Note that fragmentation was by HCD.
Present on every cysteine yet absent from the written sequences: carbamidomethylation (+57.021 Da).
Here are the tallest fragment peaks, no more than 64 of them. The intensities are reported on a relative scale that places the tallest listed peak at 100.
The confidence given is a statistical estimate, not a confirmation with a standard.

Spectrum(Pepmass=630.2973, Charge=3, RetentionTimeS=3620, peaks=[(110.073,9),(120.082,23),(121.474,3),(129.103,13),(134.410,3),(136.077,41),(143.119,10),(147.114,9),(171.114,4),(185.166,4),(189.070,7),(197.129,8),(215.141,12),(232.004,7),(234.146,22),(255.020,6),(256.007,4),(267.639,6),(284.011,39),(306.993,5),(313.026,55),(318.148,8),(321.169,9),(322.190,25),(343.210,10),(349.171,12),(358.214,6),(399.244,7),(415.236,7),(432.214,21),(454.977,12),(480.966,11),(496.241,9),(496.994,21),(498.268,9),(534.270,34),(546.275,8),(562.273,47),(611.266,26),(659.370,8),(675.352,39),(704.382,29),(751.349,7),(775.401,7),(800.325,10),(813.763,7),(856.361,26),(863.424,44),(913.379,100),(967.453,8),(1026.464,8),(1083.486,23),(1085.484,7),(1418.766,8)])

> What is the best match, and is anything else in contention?
  PFLGM[Oxidation]IMGLGGGMDFDSK - 0.95

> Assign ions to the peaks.
147.114 y1, 234.146 y2, 349.171 y3, 496.241 y4, 611.266 y5, 856.361 y8, 913.379 y9, 1026.464 y10, 1083.486 y11, 358.214 b3, 415.236 b4, 562.273 b5, 675.352 b6, 863.424 b8, 129.103 y1-H2O, 143.119 LG-CO internal, 171.114 LG internal, 189.070 MG internal, 318.148 LGM[Oxidation] internal, 120.082 F immonium

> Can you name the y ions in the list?
y1, y2, y3, y4, y5, y8, y9, y10 and y11.

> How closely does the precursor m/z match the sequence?
We calculate m/z 630.2929, so the error is +7.0 ppm.

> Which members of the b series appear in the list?
b3, b4, b5, b6 and b8.